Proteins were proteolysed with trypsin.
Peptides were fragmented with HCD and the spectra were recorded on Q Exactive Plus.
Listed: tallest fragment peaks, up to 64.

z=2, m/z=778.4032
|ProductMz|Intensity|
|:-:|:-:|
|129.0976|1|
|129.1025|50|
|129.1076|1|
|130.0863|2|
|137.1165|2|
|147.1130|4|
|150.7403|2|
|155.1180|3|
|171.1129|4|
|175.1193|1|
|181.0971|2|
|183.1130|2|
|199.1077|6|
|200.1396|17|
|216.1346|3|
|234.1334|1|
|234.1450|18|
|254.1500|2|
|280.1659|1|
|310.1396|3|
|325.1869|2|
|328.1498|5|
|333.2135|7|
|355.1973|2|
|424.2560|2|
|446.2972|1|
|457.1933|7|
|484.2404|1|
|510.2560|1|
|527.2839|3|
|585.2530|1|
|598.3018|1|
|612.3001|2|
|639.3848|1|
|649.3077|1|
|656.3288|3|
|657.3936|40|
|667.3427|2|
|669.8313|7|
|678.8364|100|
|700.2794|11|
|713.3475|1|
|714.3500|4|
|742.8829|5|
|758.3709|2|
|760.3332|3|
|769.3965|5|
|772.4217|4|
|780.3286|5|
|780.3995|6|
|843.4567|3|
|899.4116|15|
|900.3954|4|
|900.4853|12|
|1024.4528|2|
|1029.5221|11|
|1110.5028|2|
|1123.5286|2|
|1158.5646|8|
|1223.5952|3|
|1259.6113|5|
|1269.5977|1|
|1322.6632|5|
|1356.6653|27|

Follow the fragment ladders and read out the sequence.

The neutral mass of the precursor (m/z 778.4032, 2+) is 1554.792 Da.

With water plus a proton (19.018) as the starting point, the y ladder from the C-terminus reads:
y1 147.1130: +128.0952 = K
y2 234.1450: +87.0320 = S
y3 333.2135: +99.0685 = V
y4 446.2972: +113.0837 = L/I
y6 657.3936: +211.0964 = a mass that would fit N + P
y7 772.4217: +115.0281 = D
y8 843.4567: +71.0350 = A
y9 900.4853: +57.0286 = G
y10 1029.5221: +129.0368 = E
y11 1158.5646: +129.0425 = E
y12 1259.6113: +101.0467 = T
y13 1356.6653: +97.0540 = P
Remaining mass between the last y ion and MH+: 199.13 = a mass that would fit A + K

The b-ion series, read from the N-terminus, with a start of 1.007 (one proton):
b2 200.1396: +199.1323 = a mass that would fit A + K
b? 527.2839: +327.1443 = a mass that would fit C(+125.05) + V
b? 656.3288: +129.0449 = E
b? 713.3475: +57.0187 = G
b? 899.4116: +186.0641 = a mass that would fit W, or A + D, or E + G
b? 1110.5028: +211.0912 = a mass that would fit N + P
b? 1223.5952: +113.0924 = L/I
b? 1322.6632: +99.0680 = V
Last b -> MH+ - H2O (whole peptide): 215.13 = a mass that would fit K + S

What the steps support is <gap 199.1323>PTEEGAD<gap 211.0912>LVSK; they leave the rest open. Leu and Ile weigh the same, so both are written L.

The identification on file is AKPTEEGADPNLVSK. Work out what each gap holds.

199.1323: AK, 199.132 by calculation
211.0912: PN, 211.096 by calculation
The peptide's calculated mass is 1554.789 Da.

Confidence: 0.99
Fragment matches:
m/z 147.1130: y1
m/z 234.1450: y2
m/z 333.2135: y3
m/z 446.2972: y4
m/z 657.3936: y6
m/z 772.4217: y7
m/z 843.4567: y8
m/z 900.4853: y9
m/z 1029.5221: y10
m/z 1158.5646: y11
m/z 1259.6113: y12
m/z 1356.6653: y13
m/z 678.8364: y13^2
m/z 742.8829: y14^2
m/z 200.1396: b2
m/z 527.2839: b5
m/z 656.3288: b6
m/z 713.3475: b7
m/z 899.4116: b9
m/z 1110.5028: b11
m/z 1223.5952: b12
m/z 612.3001: b12^2
m/z 1322.6632: b13
m/z 129.1025: y1-H2O
m/z 130.0863: y1-NH3
m/z 216.1346: y2-H2O
m/z 639.3848: y6-H2O
m/z 669.8313: y13-H2O^2
m/z 183.1130: b2-NH3
m/z 280.1659: b3-NH3
m/z 510.2560: b5-NH3
m/z 769.3965: precursor-H2O^2
m/z 171.1129: int. PT-CO
m/z 181.0971: int. PT-H2O
m/z 199.1077: int. PT
m/z 310.1396: int. PTE-H2O
m/z 325.1869: int. PNL
m/z 328.1498: int. PTE
m/z 424.2560: int. PNLV
m/z 457.1933: int. PTEE
m/z 585.2530: int. PTEEGA